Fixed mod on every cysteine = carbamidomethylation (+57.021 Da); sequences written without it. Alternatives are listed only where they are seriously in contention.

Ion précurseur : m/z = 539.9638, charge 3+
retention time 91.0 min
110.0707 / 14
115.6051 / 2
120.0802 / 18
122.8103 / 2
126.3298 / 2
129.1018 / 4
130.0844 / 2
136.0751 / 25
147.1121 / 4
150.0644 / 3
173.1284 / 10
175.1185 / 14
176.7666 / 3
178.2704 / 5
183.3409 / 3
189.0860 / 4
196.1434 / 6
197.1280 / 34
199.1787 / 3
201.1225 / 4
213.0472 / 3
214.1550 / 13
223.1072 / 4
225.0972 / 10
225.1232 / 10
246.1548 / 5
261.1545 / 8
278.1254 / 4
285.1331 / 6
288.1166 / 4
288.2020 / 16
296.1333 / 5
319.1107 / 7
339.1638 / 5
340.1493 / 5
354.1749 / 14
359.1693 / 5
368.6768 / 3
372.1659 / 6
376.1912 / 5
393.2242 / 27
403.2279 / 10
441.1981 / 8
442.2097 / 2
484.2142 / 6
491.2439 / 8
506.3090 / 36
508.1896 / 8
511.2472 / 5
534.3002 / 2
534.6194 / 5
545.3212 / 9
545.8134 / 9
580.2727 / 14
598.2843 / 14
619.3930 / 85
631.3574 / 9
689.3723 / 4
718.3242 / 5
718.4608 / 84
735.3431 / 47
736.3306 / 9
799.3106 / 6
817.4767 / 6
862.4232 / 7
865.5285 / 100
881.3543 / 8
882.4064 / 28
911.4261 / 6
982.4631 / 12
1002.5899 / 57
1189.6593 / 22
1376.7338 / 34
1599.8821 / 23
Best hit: QLDTASHFVLIFAR (almost certain)
Formula: C75H116N20O20
Calculated mass: 1616.8675 Da
Precursor mass error: +1.3 ppm
Bonds covered: 10 of 13
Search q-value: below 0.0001
Residues the ladder does not order: Q1-L2, T4-S6
Matched peaks:
- immonium H, 110.0707
- immonium F, 120.0802
- y1, 175.1185
- a2, 214.1550
- SH internal, 225.0972
- b2-NH3, 225.1232
- y2, 246.1548
- ASH-H2O internal, 278.1254
- HF internal, 285.1331
- DTA internal, 288.1166
- ASH internal, 296.1333
- b3-H2O, 339.1638
- b3-NH3, 340.1493
- SHF internal, 372.1659
- y3, 393.2242
- b4-NH3, 441.1981
- b9-H2O²⁺, 491.2439
- y4, 506.3090
- b5-H2O, 511.2472
- b6-H2O, 598.2843
- y5, 619.3930
- y11²⁺, 631.3574
- y6, 718.4608
- b7-H2O, 735.3431
- b7-NH3, 736.3306
- y7, 865.5285
- b8-H2O, 882.4064
- b9-NH3, 982.4631
- y8, 1002.5899
- y12, 1376.7338

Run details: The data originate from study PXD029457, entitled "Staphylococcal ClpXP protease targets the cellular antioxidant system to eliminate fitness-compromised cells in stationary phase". Species sampled: Staphylococcus aureus. Digestion of the proteins employed trypsin. Instrument for these spectra: Orbitrap Fusion Lumos.